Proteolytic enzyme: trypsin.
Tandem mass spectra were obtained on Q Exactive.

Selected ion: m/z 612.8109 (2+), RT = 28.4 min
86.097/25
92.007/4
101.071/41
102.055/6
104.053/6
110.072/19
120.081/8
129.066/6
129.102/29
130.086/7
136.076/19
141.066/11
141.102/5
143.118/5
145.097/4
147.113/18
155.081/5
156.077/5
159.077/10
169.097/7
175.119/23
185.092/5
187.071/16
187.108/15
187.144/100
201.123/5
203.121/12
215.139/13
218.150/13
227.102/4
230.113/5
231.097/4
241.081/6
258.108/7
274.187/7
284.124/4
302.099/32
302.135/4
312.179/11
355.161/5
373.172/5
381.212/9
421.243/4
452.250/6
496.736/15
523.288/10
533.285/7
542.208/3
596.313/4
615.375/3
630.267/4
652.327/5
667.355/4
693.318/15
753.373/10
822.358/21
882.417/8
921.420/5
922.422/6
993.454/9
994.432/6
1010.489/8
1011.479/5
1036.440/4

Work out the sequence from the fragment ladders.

In neutral form, the 2+ precursor at m/z 612.8109 has a mass of 1223.607 Da.

Take water plus a proton (19.018) as the start and read the y series from the C-terminus:
y1 147.113: +128.095 = K
y2 218.150: +71.037 = A
y3 381.212: +163.062 = Y
y4 452.250: +71.038 = A
y5 523.288: +71.038 = A
y6 652.327: +129.039 = E
y7 753.373: +101.046 = T
y8 882.417: +129.044 = E
y9 1010.489: +128.072 = Q
From: last y ion; to: whole peptide (MH+); difference: 214.13 = possibly L/I + T

Result: [214.13]QETEAAYAK, incomplete where a mass is shown.

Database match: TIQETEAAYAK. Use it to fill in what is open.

Gap 214.13 -> TI (214.132)
Whole peptide: calculated 1223.603 Da, measured 1223.607.

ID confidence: secure
Peaks accounted for:
86.097,immonium L/I
101.071,immonium Q
102.055,immonium E
129.102,y1-H2O
130.086,y1-NH3
136.076,immonium Y
147.113,y1
187.144,a2
201.123,y2-NH3
215.139,b2
218.150,y2
284.124,int. TEA-H2O
302.135,int. TEA
373.172,int. TEAA
381.212,y3
452.250,y4
496.736,y9-H2O 2+
523.288,y5
652.327,y6
753.373,y7
882.417,y8
993.454,y9-NH3
1010.489,y9